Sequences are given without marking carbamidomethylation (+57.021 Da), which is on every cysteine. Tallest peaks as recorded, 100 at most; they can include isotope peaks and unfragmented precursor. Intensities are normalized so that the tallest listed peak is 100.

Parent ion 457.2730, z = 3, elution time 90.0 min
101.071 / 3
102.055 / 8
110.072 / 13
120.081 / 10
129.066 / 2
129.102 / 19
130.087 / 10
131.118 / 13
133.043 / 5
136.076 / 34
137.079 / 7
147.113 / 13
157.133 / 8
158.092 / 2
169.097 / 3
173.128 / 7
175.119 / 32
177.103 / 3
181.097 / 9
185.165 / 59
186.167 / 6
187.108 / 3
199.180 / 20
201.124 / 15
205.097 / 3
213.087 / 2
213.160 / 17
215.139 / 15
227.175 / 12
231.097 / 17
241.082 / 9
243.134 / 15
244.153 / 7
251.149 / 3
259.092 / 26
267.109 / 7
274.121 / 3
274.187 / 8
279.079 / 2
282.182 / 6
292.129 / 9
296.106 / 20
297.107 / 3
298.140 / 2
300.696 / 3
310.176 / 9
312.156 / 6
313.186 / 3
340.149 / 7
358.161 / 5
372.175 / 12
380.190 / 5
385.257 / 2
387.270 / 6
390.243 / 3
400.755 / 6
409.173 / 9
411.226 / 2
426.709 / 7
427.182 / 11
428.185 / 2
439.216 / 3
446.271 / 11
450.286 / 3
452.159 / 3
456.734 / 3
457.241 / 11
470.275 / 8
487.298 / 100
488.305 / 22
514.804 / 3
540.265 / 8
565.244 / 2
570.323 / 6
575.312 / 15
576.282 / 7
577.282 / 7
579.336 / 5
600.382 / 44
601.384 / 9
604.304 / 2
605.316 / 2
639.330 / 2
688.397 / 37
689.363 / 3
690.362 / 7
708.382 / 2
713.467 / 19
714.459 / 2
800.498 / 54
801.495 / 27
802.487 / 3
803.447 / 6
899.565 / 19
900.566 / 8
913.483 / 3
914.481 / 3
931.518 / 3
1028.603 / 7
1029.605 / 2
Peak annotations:
  175.119 y1
  390.243 y3
  487.298 y4
  244.153 y4++
  600.382 y5
  300.696 y5++
  713.467 y6
  800.498 y7
  400.755 y7++
  899.565 y8
  450.286 y8++
  1028.603 y9
  514.804 y9++
  579.336 y10++
  213.160 b2
  158.092 y1-NH3
  470.275 y4-NH3
  639.330 b6-H2O
  185.165 a2
  169.097 int VS-H2O
  173.128 int SI-CO
  187.108 int VS
  199.180 int IL-CO
  201.124 int SI
  215.139 int LE-CO
  227.175 int IL
  231.097 int EE-CO
  241.082 int EE-H2O
  243.134 int LE
  259.092 int EE
  313.186 int PSK
  340.149 int EEV-H2O
  358.161 int EEV
  372.175 int LEE
  102.055 imm(E)
  186.167 a2 isotope
  488.305 y4 isotope
  601.384 y5 isotope
  801.495 y7 isotope
  900.566 y8 isotope
  1029.605 y9 isotope
Best hit: VLEEVSILPSKR
Reliability: almost certain, 99%
Calculated mass: 1368.7977 Da
Cleavages seen: 9 of 11
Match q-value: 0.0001

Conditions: Proteins were proteolysed with trypsin. Spectra were acquired on Q Exactive.